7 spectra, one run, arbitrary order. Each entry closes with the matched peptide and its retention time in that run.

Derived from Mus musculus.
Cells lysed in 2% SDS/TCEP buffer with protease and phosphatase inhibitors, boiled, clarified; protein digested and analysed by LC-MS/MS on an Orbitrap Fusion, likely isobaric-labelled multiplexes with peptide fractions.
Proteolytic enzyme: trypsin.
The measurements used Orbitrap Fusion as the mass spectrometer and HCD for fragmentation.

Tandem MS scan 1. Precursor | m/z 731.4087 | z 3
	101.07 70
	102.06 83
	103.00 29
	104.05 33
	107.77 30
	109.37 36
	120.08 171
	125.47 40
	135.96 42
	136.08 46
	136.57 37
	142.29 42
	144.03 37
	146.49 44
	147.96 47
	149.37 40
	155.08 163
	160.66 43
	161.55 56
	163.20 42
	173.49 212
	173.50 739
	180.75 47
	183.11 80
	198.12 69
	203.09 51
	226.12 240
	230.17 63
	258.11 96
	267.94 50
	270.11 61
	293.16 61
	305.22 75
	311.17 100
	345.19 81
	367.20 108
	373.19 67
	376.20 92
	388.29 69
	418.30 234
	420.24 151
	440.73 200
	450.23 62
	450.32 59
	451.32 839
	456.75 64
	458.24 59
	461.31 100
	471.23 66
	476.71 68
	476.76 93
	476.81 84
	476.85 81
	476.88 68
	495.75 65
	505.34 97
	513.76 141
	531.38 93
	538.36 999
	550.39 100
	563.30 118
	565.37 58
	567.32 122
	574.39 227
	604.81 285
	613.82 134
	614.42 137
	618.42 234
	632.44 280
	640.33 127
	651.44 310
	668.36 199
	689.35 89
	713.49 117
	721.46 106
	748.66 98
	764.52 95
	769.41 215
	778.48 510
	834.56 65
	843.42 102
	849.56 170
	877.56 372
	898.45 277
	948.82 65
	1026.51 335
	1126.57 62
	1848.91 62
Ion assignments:
451.32	y1
538.36	y2
651.44	y3
764.52	y4
420.24	b1
567.32	b2
668.36	b3
769.41	b4
898.45	b5
1026.51	b6
877.56	y5-H2O
101.07	immonium Q
102.06	immonium E
104.05	immonium M
120.08	immonium F
305.22	tag ion
Ranking:
- [TMTpro]-N[Deamidated]FTTEQVTAMLLSK[TMTpro], 99%
Retention time: 315.6 min

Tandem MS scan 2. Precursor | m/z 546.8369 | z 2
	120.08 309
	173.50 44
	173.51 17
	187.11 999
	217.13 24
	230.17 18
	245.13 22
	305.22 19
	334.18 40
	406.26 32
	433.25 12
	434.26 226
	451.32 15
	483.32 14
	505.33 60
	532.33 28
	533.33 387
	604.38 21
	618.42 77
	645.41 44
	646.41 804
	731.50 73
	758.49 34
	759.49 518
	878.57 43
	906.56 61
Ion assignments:
187.11	y2
334.18	y3
434.26	b1
533.33	b2
646.41	b3
759.49	b4
906.56	b5
406.26	a1
505.33	a2
618.42	a3
731.50	a4
878.57	a5
217.13	int. FP-CO
245.13	int. FP
120.08	immonium F
305.22	tag ion
Ranking:
- [TMTpro]-EVLLFPA, 95%
Retention time: 293.4 min

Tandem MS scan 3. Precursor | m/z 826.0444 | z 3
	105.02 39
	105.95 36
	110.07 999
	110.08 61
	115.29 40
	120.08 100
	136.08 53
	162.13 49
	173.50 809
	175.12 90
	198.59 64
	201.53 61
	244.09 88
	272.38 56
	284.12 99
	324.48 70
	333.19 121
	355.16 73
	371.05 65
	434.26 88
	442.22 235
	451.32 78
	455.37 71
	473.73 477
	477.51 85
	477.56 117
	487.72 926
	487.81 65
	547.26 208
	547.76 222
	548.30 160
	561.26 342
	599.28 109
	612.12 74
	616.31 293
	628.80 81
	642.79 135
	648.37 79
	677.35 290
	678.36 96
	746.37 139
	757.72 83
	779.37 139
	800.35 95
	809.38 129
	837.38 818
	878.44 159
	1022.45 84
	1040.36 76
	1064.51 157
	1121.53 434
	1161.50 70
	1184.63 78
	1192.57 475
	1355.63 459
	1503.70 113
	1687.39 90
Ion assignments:
175.12	y1
333.19	y3
616.31	y6
779.37	y7
878.44	y8
1064.51	y10
1121.53	y11
1192.57	y12
1355.63	y13
434.26	b1
548.30	b2
677.35	b3
837.38	b4
487.72	b5++
561.26	b6++
642.79	b7++
599.28	y6-NH3
809.38	a4
244.09	int. NE
284.12	int. PGE
355.16	int. PGEA
110.07	immonium H
120.08	immonium F
136.08	immonium Y
Ranking:
- [TMTpro]-ENEC[Carbamidomethyl]HFYAGGQ[Deamidated]VYPGEASR, 98%
Retention time: 98.0 min

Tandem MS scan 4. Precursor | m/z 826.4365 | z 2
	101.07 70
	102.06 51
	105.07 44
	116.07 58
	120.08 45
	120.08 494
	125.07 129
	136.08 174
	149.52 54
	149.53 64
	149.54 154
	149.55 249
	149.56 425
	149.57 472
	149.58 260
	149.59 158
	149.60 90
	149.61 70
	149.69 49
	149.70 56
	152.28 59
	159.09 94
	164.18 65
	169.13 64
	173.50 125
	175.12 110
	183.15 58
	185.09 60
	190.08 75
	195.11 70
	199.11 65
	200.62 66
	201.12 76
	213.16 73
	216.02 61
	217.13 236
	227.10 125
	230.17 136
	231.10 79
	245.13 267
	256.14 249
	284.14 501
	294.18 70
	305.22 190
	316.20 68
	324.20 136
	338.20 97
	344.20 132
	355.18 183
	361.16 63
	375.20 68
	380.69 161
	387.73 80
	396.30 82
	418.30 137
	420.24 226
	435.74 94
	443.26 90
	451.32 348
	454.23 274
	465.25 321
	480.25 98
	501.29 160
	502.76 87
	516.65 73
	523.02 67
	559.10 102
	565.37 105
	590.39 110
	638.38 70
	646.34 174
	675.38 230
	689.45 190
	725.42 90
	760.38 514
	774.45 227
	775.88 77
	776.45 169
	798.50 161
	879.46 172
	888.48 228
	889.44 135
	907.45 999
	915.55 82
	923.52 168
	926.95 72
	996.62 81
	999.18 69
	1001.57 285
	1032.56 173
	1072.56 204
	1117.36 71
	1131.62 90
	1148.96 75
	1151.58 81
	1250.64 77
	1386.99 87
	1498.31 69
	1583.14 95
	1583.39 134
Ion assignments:
190.08	y2
420.24	b1
646.34	b3
760.38	b4
907.45	b5
1151.58	b7
1250.64	b8
889.44	b5-H2O
879.46	a5
102.06	immonium E
120.08	immonium F
305.22	tag ion
Ranking:
- [TMTpro]-DPENFPFVVLGN, 99%
Retention time: 325.7 min

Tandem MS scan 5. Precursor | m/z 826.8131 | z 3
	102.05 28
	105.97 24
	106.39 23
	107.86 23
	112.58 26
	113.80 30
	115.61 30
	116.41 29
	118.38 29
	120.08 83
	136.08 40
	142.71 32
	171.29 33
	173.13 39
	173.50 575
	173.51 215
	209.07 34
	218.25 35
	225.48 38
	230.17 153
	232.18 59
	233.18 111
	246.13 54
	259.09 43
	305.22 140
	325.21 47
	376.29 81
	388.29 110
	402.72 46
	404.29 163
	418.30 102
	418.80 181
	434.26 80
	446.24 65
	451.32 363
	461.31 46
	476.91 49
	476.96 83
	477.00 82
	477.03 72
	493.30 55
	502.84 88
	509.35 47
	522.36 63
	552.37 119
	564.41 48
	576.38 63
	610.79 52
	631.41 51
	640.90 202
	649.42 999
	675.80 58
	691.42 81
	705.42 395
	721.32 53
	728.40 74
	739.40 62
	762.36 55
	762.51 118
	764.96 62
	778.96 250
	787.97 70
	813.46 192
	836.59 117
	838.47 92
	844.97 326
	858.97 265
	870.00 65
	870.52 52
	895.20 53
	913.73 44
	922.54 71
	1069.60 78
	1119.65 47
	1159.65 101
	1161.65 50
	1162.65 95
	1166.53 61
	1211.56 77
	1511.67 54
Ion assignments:
451.32	y1
552.37	y2
649.42	y3
325.21	y3++
762.51	y4
922.54	y5
404.29	b1
836.59	b2
418.80	b2++
502.84	b4++
576.38	b5++
640.90	b6++
705.42	b7++
778.96	b8++
858.97	b9++
631.41	y3-H2O
376.29	a1
259.09	int. EE
721.32	int. PAFEEF
102.05	immonium E
120.08	immonium F
305.22	tag ion
Ranking:
- [TMTpro]-VK[TMTpro]PAFEEFC[Carbamidomethyl]LPTK[TMTpro], 99%
Retention time: 226.0 min

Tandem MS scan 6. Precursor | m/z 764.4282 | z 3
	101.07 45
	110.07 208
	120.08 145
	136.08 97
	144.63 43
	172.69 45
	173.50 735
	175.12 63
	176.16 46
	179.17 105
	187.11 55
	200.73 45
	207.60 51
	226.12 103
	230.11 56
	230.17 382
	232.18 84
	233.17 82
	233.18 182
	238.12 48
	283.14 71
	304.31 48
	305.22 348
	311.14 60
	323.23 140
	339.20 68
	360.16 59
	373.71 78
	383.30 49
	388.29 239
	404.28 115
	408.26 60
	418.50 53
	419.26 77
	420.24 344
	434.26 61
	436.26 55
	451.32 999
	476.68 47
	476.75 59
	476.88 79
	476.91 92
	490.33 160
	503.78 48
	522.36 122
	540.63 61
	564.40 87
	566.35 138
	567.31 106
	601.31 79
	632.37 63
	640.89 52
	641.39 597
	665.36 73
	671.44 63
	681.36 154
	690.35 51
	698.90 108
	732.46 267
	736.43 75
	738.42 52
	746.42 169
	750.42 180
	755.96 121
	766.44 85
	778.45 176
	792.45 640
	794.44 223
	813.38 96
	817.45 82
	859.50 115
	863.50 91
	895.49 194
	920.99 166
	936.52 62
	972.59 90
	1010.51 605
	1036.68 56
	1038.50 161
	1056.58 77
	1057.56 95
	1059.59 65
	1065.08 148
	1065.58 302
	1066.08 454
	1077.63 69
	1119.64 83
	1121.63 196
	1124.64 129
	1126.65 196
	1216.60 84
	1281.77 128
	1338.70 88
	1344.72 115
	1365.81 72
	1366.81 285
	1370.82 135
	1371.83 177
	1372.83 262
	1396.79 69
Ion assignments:
451.32	y1
566.35	y2
792.45	y4
1281.77	y6
641.39	y6++
1396.79	y7
698.90	y7++
936.52	y12++
420.24	b1
567.31	b2
681.36	b4
794.44	b5
895.49	b6
1010.51	b7
750.42	b9++
920.99	b12++
766.44	a5
120.08	immonium F
305.22	tag ion
Ranking:
- [TMTpro]-DFGGITN[Deamidated]GK[TMTpro]PEDK[TMTpro], 99%
Retention time: 127.0 min

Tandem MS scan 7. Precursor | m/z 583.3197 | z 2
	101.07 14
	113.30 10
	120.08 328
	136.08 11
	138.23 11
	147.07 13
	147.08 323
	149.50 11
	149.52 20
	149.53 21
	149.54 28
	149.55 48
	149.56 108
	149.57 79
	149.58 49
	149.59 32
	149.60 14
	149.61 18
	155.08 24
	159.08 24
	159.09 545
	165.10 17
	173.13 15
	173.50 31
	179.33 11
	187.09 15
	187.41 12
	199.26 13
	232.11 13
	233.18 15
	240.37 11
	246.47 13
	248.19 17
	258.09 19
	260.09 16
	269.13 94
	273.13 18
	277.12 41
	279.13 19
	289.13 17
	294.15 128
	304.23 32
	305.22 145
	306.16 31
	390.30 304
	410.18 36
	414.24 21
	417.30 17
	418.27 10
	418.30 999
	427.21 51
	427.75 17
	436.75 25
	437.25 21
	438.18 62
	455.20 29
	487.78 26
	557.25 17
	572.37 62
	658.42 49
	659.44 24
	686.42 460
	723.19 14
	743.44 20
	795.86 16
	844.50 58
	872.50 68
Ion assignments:
147.08	y1
294.15	y2
418.30	b1
572.37	b3
686.42	b4
872.50	b5
277.12	y2-NH3
390.30	a1
658.42	a4
844.50	a5
155.08	int. PG
269.13	int. PGN
455.20	int. PGNW
101.07	immonium Q
120.08	immonium F
159.09	immonium W
305.22	tag ion
Ranking:
- [TMTpro]-IPGNWFQ, 90%
Retention time: 268.3 min